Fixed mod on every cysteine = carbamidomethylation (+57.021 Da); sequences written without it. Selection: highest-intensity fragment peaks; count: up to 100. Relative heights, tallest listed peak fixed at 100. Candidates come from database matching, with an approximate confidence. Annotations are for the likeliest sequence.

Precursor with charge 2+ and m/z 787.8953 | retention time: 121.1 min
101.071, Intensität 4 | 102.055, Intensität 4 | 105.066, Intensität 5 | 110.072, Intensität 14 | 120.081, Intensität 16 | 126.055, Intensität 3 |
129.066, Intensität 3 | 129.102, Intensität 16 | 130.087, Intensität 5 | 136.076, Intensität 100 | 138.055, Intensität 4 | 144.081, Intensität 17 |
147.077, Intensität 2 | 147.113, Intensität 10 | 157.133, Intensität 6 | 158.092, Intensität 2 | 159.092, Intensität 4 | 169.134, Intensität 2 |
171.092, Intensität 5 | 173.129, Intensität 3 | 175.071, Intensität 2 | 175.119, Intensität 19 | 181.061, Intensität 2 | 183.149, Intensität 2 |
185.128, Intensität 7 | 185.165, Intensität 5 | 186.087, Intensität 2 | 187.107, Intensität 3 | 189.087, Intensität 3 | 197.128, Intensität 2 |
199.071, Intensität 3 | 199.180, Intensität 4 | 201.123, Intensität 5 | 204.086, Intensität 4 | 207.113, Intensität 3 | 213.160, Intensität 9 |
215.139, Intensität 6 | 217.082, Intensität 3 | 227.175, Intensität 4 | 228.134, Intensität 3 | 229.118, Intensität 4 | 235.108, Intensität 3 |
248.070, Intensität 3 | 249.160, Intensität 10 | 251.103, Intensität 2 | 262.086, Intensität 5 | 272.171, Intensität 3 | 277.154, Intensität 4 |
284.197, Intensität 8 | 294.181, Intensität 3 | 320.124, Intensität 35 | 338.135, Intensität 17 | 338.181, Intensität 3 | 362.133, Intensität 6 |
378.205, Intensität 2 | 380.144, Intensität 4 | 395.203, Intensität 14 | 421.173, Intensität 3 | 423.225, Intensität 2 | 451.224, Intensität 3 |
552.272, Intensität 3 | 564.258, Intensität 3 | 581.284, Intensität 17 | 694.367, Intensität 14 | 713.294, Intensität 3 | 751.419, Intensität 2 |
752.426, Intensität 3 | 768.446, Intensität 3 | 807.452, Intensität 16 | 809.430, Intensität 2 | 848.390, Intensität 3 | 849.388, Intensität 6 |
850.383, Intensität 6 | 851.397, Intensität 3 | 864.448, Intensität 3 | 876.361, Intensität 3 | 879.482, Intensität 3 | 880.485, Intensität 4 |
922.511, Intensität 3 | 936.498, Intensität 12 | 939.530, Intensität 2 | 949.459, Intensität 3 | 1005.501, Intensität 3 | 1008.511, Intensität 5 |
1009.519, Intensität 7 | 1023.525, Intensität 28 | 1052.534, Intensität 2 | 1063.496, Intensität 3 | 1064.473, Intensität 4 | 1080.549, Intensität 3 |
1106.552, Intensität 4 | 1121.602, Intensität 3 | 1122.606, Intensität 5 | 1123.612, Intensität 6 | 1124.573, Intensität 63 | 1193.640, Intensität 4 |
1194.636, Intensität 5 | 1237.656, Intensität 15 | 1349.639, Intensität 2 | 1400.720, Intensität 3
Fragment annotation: 175.119 [y1 +R]; 338.181 [y2 +Y]; 395.203 [y3 +G]; 581.284 [y4 +W]; 694.367 [y5 +L]; 807.452 [y6 +I]; 936.498 [y7 +E]; 1023.525 [y8 +S]; 1124.573 [y9 +T]; 1237.656 [y10 +I]; 1400.720 [y11 +Y]; 175.071 [b2 +SS]; 338.135 [b3 +Y]; 451.224 [b4 +I]; 552.272 [b5 +T]; 158.092 [y1-17]; 564.258 [y4-17]; 320.124 [b3-18]; 147.077 [a2]; 423.225 [a4]; 189.087 [internal TS]; 197.128 [internal IT-18]; 199.071 [internal SE-18]; 199.180 [internal IL-28]; 215.139 [internal IT]; 217.082 [internal SE]; 227.175 [internal IL]; 249.160 [internal YI-28]; 251.103 [internal SY]; 277.154 [internal YI]; 378.205 [internal YIT]; 102.055 [imm(E)]; 136.076 [imm(Y)]; 159.092 [imm(W)]
Ranking:
- SSYITSEILWGYR (prob. 99%)
Mods: none
Precursor error: -1.0 ppm
Explained intensity: 58%
Source protein: G protein-activated inward rectifier potassium channel 2 (Kcnj6, P48542)
Residues: 325-337
Observed mass: 1573.776 Da
Order not shown by the fragments: none

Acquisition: The sample was sourced from Mus musculus. The sample: genotype: wild type; material: forebrain; extract: integral membrane fraction (carbonate-extracted); time: adult. For digestion, trypsin was used.